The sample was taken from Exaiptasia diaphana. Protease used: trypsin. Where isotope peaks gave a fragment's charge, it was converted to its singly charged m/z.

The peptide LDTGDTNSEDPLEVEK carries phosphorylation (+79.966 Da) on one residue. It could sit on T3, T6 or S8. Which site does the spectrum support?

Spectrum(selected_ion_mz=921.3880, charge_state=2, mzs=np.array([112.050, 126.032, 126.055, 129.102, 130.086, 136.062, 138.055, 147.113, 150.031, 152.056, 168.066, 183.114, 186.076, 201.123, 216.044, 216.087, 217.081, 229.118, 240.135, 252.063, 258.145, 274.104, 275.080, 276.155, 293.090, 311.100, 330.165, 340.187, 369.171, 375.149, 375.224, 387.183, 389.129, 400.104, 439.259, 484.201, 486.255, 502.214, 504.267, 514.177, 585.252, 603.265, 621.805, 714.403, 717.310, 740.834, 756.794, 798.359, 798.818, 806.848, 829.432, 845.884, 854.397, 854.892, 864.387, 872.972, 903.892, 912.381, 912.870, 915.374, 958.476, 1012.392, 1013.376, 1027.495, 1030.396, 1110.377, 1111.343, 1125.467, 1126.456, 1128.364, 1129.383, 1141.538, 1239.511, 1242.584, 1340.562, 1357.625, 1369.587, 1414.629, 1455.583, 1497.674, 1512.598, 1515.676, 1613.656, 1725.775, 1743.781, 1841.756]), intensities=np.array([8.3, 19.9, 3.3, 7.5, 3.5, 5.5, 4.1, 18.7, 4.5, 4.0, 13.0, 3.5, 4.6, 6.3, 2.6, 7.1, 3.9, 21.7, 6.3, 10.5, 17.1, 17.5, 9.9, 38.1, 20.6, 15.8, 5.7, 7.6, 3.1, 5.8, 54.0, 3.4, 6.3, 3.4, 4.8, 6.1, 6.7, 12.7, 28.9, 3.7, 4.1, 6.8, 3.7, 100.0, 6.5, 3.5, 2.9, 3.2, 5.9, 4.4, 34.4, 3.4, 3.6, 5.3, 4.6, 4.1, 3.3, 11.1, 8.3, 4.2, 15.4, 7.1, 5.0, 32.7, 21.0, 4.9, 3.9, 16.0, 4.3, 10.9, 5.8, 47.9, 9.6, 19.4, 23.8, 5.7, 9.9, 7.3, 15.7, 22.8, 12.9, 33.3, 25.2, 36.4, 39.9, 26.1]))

A modification at S8 accounts for b6 at 603.265, y9 at 1125.467 and y10 at 1239.511, whereas one at T6 does not. S8 fits y9 at 1125.467, y11 at 1340.562 and y12 at 1455.583; the alternative, T3, fails to. LDTGDTNS[+79.9663]EDPLEVEK, with S8 as the site.

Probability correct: 0.99
Labelled peaks:
y6: 714.40
y3: 375.22
y10-98: 1141.54
y2: 276.16
y7: 829.43
y14-98: 1515.68
y9-98: 1027.50
y4: 504.27
prec: 1841.76
y14: 1613.66
y11: 1340.56
b2: 229.12
b10-98: 1030.40
y11-98: 1242.58
y1: 147.11
internal DTG: 274.10
y2-18: 258.15
y9: 1125.47
y12: 1455.58
y8: 958.48
y13: 1512.60
b5: 502.21
prec-18^2: 912.38
b10: 1128.36
b13-98: 1369.59
y10: 1239.51
prec-17^2: 912.87
internal PLE: 340.19
y1-18: 129.10
y13-98: 1414.63
b6: 603.27
y4-18: 486.26
b7: 717.31
a2: 201.12
internal DTGD: 389.13
b5-18: 484.20
y14-17^2: 798.82
internal TGDT: 375.15
b10 13C: 1129.38
y12-98: 1357.63
b3: 330.17
b10-18: 1110.38
internal PLEV: 439.26
y9 13C: 1126.46
b9-98: 915.37
b6-18: 585.25
b10-17: 1111.34
internal DT: 217.08
y11-98^2: 621.81
y1-17: 130.09
b4: 387.18
b4-18: 369.17